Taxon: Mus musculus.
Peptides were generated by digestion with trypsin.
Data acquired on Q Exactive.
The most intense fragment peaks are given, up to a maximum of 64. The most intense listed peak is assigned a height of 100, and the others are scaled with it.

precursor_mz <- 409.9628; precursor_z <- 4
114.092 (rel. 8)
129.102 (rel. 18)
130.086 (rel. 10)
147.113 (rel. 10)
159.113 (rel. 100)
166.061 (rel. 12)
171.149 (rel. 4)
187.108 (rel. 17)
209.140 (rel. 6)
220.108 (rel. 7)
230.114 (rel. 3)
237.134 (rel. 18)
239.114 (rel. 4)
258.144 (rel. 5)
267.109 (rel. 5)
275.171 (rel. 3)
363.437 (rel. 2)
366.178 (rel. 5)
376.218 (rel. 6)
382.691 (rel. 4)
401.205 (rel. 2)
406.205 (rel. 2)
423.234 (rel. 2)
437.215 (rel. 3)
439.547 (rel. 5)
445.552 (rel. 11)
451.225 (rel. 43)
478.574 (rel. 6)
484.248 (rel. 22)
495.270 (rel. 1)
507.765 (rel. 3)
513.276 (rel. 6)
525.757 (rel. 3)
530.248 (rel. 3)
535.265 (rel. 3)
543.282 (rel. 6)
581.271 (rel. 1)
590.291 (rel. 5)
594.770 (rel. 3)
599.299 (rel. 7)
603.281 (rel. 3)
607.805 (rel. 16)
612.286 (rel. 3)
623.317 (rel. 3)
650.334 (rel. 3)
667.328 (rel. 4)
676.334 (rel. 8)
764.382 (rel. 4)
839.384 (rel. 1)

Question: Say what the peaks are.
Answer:
147.11  y1 +K
275.17  y2 +Q
376.22  y3 +T
513.28  y4 +H
650.33  y5 +H
764.38  y6 +N
382.69  y6^2
451.23  y7^2 +H
507.77  y8^2 +L
543.28  y9^2 +A
607.81  y10^2 +E
676.33  y11^2 +H
484.25  y12^3 +V
363.44  y12^4
187.11  b2 +SV
423.23  b4 +VH
623.32  b6 +EA
129.10  y1-18
130.09  y1-17
258.14  y2-17
495.27  y4-18
599.30  y10-17^2
667.33  y11-18^2
159.11  a2
209.14  int(VH-28)
230.11  int(TQ)
237.13  int(VH)
239.11  int(HT)
267.11  int(HE)
366.18  int(VHE)
437.22  int(VHEA)

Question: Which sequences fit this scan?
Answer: SVVHEALHNHHTQK (confidence 99%)